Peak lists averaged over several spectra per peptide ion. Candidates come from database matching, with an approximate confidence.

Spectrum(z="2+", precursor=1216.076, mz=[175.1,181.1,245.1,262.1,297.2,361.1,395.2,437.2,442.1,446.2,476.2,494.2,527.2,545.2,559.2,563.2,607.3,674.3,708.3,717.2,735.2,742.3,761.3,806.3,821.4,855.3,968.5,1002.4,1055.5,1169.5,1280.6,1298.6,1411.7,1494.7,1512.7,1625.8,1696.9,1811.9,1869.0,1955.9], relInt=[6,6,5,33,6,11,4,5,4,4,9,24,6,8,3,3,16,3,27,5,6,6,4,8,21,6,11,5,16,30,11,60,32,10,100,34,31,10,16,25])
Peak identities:
* 175.1 = y1
* 245.1 = b2-NH3
* 262.1 = b2
* 361.1 = b3
* 437.2 = y3
* 476.2 = b4
* 494.2 = y4
* 545.2 = b5-H2O
* 563.2 = b5
* 607.3 = y5
* 708.3 = y6
* 717.2 = b7-H2O
* 735.2 = b7
* 806.3 = b8
* 821.4 = y7
* 968.5 = y8
* 1002.4 = b10-H2O
* 1055.5 = y9
* 1169.5 = y10
* 1280.6 = y11-H2O
* 1298.6 = y11
* 1411.7 = y12
* 1494.7 = y13-H2O
* 1512.7 = y13
* 1625.8 = y14
* 1696.9 = y15
* 1811.9 = y16
* 1869.0 = y17
* 1955.9 = y18
Possible identities:
1) NM(+15.99)VDSGDAITIENSFLTLGFDR 99%
PTMs: oxidation on M2; Calculated monoisotopic mass: 2430.1373 Da; Cleavages seen: 19 of 21; Protein match: Alpha-mannosidase 2 (Man2a1, P28494); Position in protein: 751-772; Species: Rattus norvegicus

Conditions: The specimen is from Rattus norvegicus. The data were collected using CID fragmentation. The fragment scans are low resolution (about ±0.5 m/z).